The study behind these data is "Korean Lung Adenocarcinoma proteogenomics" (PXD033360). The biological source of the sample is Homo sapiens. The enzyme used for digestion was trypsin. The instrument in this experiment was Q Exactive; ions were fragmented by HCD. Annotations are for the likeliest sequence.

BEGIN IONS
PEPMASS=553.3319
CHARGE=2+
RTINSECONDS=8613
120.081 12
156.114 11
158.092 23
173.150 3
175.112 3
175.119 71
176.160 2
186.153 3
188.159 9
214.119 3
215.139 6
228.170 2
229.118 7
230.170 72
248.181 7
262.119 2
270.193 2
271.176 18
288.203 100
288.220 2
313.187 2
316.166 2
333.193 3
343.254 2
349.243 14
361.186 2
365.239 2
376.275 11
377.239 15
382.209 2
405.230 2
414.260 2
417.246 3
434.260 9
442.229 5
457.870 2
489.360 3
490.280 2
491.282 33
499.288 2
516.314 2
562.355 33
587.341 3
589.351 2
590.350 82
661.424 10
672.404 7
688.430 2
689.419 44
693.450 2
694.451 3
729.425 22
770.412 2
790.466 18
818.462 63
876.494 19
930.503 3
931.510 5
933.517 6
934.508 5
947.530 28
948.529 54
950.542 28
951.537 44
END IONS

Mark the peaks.
175.119: y1 +R, 288.203: y2 +L, 417.246: y3 +E, 516.314: y4 +V, 672.404: y6 +GV, 729.425: y7 +G, 377.239: b1 +(tmt)-F, 434.260: b2 +G, 491.282: b3 +G, 590.350: b4 +V, 689.419: b5 +V, 818.462: b6 +E, 158.092: y1-17, 270.193: y2-18, 271.176: y2-17, 499.288: y4-17, 349.243: a1, 562.355: a4, 661.424: a5, 790.466: a6, 214.119: GGV internal, 229.118: VE internal, 313.187: GGVV internal, 120.081: imm(F), 230.170: cleaved tag

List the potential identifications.
- (tmt)-FGGVVELR (firm)

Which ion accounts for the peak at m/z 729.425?
m/z 729.425: y7, the last 7 residues (GGVVELR), charge 1+.

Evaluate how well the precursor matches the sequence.
Referenced to the computed m/z of 553.3320, the error is -0.2 ppm.

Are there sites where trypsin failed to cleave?
No, none.

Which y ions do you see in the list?
y1, y2, y3, y4, y6 and y7.